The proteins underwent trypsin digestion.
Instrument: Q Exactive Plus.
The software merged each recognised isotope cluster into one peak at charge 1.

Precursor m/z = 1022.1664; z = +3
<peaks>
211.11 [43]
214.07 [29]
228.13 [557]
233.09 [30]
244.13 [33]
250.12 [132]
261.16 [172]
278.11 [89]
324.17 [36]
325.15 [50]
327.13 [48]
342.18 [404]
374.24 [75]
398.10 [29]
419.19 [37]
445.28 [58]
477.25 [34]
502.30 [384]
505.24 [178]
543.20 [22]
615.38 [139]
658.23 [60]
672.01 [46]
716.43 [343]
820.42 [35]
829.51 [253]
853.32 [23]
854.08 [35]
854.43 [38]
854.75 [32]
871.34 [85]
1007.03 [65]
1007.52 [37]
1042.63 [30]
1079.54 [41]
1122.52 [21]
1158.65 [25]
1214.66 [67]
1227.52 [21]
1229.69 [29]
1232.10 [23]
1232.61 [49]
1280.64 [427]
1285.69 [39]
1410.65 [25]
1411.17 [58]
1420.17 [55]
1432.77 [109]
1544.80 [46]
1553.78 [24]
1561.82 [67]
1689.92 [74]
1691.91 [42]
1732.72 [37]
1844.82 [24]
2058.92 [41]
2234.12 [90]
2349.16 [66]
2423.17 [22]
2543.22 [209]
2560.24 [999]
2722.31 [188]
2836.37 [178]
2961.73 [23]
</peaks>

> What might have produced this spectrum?
NINYPNDSEDNVKEFAD(+57.02)NVITIGAINK 90%

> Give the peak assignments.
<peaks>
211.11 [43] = b2-NH3+
214.07 [29] = n/a
228.13 [557] = b2+
233.09 [30] = n/a
244.13 [33] = y2-NH3+
250.12 [132] = internal NY-CO
261.16 [172] = y2+
278.11 [89] = internal NY
324.17 [36] = b3-H2O+
325.15 [50] = b3-NH3+
327.13 [48] = internal PND
342.18 [404] = b3+
374.24 [75] = y3+
398.10 [29] = n/a
419.19 [37] = n/a
445.28 [58] = y4+
477.25 [34] = a4+
502.30 [384] = y5+
505.24 [178] = b4+
543.20 [22] = internal PNDSE
615.38 [139] = y6+
658.23 [60] = internal PNDSED
672.01 [46] = n/a
716.43 [343] = y7+
820.42 [35] = n/a
829.51 [253] = y8+
853.32 [23] = n/a
854.08 [35] = n/a
854.43 [38] = n/a
854.75 [32] = n/a
871.34 [85] = n/a
1007.03 [65] = n/a
1007.52 [37] = n/a
1042.63 [30] = y10+
1079.54 [41] = n/a
1122.52 [21] = n/a
1158.65 [25] = n/a
1214.66 [67] = y11+
1227.52 [21] = n/a
1229.69 [29] = n/a
1232.10 [23] = y22++
1232.61 [49] = y22++ iso1
1280.64 [427] = y23++
1285.69 [39] = n/a
1410.65 [25] = y25-NH3++
1411.17 [58] = y25-NH3++ iso1
1420.17 [55] = n/a
1432.77 [109] = y13+
1544.80 [46] = y14-NH3+
1553.78 [24] = n/a
1561.82 [67] = y14+
1689.92 [74] = y15+
1691.91 [42] = n/a
1732.72 [37] = n/a
1844.82 [24] = n/a
2058.92 [41] = n/a
2234.12 [90] = y20+
2349.16 [66] = y21+
2423.17 [22] = n/a
2543.22 [209] = y23-NH3+
2560.24 [999] = y23+
2722.31 [188] = n/a
2836.37 [178] = n/a
2961.73 [23] = n/a
</peaks>

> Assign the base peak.
m/z 2560.24 is identified as y23+, representing the last 23 residues (PNDSEDNVKEFADNVITIGAINK), charge 1+.

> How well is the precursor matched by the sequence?
The m/z should be 1022.1668 in theory, so the error is -0.4 ppm.

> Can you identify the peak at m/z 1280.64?
m/z 1280.64 is due to y23++, that is, the last 23 residues (PNDSEDNVKEFADNVITIGAINK), charge 2+.